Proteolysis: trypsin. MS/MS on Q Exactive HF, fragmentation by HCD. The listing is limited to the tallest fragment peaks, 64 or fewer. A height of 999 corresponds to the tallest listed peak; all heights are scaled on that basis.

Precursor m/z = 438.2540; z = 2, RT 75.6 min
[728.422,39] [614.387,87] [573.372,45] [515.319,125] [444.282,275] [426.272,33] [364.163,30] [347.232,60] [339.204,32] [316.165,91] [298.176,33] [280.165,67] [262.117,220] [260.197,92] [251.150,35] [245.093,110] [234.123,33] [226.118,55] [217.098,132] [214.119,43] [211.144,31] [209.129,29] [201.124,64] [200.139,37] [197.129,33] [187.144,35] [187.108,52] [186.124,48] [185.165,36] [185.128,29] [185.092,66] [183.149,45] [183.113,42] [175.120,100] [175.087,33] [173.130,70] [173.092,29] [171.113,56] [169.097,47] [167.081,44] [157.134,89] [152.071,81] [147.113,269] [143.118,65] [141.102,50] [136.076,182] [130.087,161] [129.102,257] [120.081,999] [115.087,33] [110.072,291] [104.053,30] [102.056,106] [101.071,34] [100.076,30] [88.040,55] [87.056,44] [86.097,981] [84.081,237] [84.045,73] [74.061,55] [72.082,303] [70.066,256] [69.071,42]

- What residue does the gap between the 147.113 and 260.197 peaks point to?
  The gap amounts to 113.084; the matching residue is leucine or isoleucine (L/I) at residue mass 113.084.

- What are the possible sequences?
  FNVAPSLK
Confidence: 99%

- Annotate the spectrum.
  70.066: imm(P)
72.082: imm(V)
84.081: imm(K-17)
86.097: imm(L/I)
87.056: imm(N)
120.081: imm(F)
129.102: y1-18
130.087: y1-17
141.102: int. AP-28
143.118: int. VA-28
147.113: y1
167.081: int. PS-18
169.097: int. AP
171.113: int. VA
173.130: int. SL-28
183.113: int. SL-18
185.092: int. PS
186.124: int. NV-28
201.124: int. SL
214.119: int. NV
234.123: a2
245.093: b2-17
260.197: y2
262.117: b2
280.165: int. PSL-18
298.176: int. PSL
347.232: y3
426.272: y4-18
444.282: y4
515.319: y5
614.387: y6

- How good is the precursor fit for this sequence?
  Referenced to the computed m/z of 438.2529, the error is +2.5 ppm.

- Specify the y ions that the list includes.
  y1, y2, y3, y4, y5 and y6.

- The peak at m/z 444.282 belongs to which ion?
  At m/z 444.282: y4, corresponding to the last 4 residues (PSLK), charge 1+.